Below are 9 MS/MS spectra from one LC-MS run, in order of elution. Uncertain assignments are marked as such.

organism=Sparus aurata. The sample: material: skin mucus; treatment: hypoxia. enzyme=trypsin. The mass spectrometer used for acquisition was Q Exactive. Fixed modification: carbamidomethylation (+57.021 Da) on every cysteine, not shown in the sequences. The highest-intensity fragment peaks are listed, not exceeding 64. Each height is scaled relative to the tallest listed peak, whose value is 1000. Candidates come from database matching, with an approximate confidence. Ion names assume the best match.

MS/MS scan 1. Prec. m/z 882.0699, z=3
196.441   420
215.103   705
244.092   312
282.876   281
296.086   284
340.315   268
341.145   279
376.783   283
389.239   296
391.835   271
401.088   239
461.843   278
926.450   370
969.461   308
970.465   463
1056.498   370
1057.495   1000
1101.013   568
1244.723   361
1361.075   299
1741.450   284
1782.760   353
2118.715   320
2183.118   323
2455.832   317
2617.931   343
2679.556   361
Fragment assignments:
mz,ion
389.239,y3 +LEK
969.461,y18++
1056.498,y20++ +SS
215.103,b2 +VD
341.145,b4-H2O
Peptide: VDGSSSSSSSSSSSWEQSRSPGVLEK
ID confidence: tentative, 60%
Neutral mass: 2643.188 Da

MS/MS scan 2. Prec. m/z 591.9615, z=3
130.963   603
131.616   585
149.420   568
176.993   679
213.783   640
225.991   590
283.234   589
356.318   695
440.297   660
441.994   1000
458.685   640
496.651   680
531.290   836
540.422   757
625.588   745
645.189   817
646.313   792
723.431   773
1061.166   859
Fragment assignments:
mz,ion
531.290,y4
646.313,y5 +D
440.297,b4
723.431,b6 +PW
Peptide: IRGLPWSCSADEVQR
ID confidence: fairly confident, 90%
Molecular formula: C75H120N24O24S; Neutral mass: 1772.863 Da

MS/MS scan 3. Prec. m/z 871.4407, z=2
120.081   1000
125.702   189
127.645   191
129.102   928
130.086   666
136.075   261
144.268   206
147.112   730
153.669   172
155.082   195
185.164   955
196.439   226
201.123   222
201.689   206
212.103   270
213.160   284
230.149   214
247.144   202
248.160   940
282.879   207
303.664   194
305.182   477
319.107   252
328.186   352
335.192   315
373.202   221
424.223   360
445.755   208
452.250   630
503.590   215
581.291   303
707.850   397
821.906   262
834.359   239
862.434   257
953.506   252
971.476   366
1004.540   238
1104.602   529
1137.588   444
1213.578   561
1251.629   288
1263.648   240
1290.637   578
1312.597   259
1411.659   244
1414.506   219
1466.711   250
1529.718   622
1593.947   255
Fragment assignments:
mz,ion
147.112,y1 +K
248.160,y2 +T
452.250,y4 +GF
581.291,y5 +E
1137.588,y10
1251.629,y11 +N
707.850,y12++ +Y
1529.718,y13 +D
821.906,y14++ +I
213.160,b2 +VI
328.186,b3 +D
1290.637,b11
129.102,y1-H2O
130.086,y1-NH3
230.149,y2-H2O
185.164,a2
862.434,parent-H2O++
120.081,imm F
136.075,imm Y
Peptide: VIDYNGERTLEGFTK
ID confidence: confident, 99%
Molecular formula: C77H120N20O26; Neutral mass: 1740.867 Da

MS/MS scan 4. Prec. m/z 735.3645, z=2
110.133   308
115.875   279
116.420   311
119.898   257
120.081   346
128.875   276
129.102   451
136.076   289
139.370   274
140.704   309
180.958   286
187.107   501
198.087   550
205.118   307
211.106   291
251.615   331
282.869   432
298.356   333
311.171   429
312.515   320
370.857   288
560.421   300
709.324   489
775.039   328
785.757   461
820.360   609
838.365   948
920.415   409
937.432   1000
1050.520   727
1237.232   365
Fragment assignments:
mz,ion
205.118,y2 +VS
709.324,b6
838.365,b7 +E
937.432,b8 +V
1050.520,b9 +L
187.107,y2-H2O
820.360,b7-H2O
920.415,b8-NH3
Peptide: ENSHLQEVLQSVS
ID confidence: fairly confident, 90%
Molecular formula: C61H100N18O24; Neutral mass: 1468.714 Da

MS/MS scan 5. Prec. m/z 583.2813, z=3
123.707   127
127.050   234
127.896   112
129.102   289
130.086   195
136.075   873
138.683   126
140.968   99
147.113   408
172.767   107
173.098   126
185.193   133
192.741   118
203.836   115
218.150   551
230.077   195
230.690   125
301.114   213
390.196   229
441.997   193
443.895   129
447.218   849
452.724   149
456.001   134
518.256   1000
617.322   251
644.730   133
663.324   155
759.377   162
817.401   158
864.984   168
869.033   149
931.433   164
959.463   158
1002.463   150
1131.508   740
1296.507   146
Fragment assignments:
mz,ion
147.113,y1 +K
218.150,y2 +A
390.196,y4 +GD
447.218,y5 +G
518.256,y6 +A
617.322,y7 +V
817.401,y9 +AE
931.433,b7
1002.463,b8 +A
1131.508,b9 +E
129.102,y1-H2O
130.086,y1-NH3
230.077,int(GGD)
301.114,int(AGGD)
136.075,imm Y
Peptide: GDYYRYLAEVAGGDAK
ID confidence: confident, 99%
Molecular formula: C78H114N20O26; Neutral mass: 1746.822 Da

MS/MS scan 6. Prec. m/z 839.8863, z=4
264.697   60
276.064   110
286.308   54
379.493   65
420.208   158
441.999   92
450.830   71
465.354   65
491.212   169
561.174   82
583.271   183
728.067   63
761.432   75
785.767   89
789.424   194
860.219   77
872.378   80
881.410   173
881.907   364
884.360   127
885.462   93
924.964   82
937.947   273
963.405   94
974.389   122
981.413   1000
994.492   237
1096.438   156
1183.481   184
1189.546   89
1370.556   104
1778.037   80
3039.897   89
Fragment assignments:
mz,ion
420.208,y4
583.271,y5 +Y
884.360,y8 +GED
981.413,y9 +P
491.212,y9++
1096.438,y10 +D
1183.481,y11 +S
789.424,b6
881.410,b15++
937.947,b16++ +L
994.492,b17++ +L
963.405,y9-H2O
761.432,a6
276.064,int(CD)
881.907,b15++ iso1
Peptide: LDRFKEPPAFGPMCDLLWSDPGEDYGSEK
ID confidence: fairly confident, 90%
Molecular formula: C150H218N36O48S2; Neutral mass: 3355.516 Da

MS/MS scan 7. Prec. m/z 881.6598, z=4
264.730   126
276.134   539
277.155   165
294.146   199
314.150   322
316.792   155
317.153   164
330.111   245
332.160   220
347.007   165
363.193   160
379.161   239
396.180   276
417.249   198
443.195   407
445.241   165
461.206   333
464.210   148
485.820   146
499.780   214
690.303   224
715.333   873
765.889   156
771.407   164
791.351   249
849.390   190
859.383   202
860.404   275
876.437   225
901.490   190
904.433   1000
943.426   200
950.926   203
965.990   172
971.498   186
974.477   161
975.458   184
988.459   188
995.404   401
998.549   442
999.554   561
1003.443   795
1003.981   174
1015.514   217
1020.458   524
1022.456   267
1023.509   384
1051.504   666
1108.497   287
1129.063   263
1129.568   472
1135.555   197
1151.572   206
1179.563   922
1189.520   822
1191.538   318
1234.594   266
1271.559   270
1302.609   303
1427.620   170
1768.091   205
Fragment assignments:
mz,ion
294.146,y2 +M(ox)K
950.926,y17++
988.459,y26+++
464.210,b3 +FRC
690.303,b5 +PE
791.351,b6 +T
396.180,b6++
904.433,b7 +L
1051.504,b8 +F
1179.563,b9 +Q
876.437,a7
1023.509,a8
1151.572,a9
314.150,int(PSF-H2O)
332.160,int(PSF)
379.161,int(TYN)
Peptide: FRCPETLFQPSFIGM(ox)ESAGIHETTYNSIM(ox)K
ID confidence: fairly confident, 90%
Molecular formula: C155H235N39O49S3; Neutral mass: 3522.610 Da

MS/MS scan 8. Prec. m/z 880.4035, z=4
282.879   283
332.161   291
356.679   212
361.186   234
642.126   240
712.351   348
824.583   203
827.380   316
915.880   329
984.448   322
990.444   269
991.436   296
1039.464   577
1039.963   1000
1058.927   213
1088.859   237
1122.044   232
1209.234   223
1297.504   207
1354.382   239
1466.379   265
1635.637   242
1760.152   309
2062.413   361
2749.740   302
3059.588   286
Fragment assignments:
mz,ion
712.351,y6
356.679,y6++
827.380,y7 +D
990.444,y8 +Y
1039.464,y17++
984.448,b8
332.161,int(PYA)
361.186,int(FVN)
1039.963,y17++ iso1
Peptide: VQDPYAYFVNMLPPDDCRYALYDATYETK
ID confidence: tentative, 60%
Neutral mass: 3517.585 Da

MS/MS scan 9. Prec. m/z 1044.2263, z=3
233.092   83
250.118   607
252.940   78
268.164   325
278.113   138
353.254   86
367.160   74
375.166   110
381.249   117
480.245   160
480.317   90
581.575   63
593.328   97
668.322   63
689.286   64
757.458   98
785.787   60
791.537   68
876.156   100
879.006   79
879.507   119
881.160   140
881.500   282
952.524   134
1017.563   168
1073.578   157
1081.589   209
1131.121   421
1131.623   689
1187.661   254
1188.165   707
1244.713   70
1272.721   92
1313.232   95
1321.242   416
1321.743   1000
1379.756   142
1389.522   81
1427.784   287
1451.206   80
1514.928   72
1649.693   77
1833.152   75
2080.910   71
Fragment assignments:
mz,ion
757.458,y13++
879.006,y16++ +GAD
1017.563,y18++ +NY
1081.589,y19++ +Q
1131.121,y20++ +V
1187.661,y21++ +I
1272.721,y23++ +GL
1321.242,y24++ +P
278.113,b2 +NY
375.166,b3 +P
250.118,a2
268.164,int(PGL)
367.160,int(PDPG)
381.249,int(PGLI)
480.245,int(PDPGL)
480.317,int(PGLIV)
593.328,int(PDPGLI)
879.507,y16++ iso1
1131.623,y20++ iso1
1188.165,y21++ iso1
1321.743,y24++ iso1
Peptide: NYPDPGLIVQNYGADALRLYLINSPVVR
ID confidence: fairly confident, 90%
Molecular formula: C143H224N38O41; Neutral mass: 3129.657 Da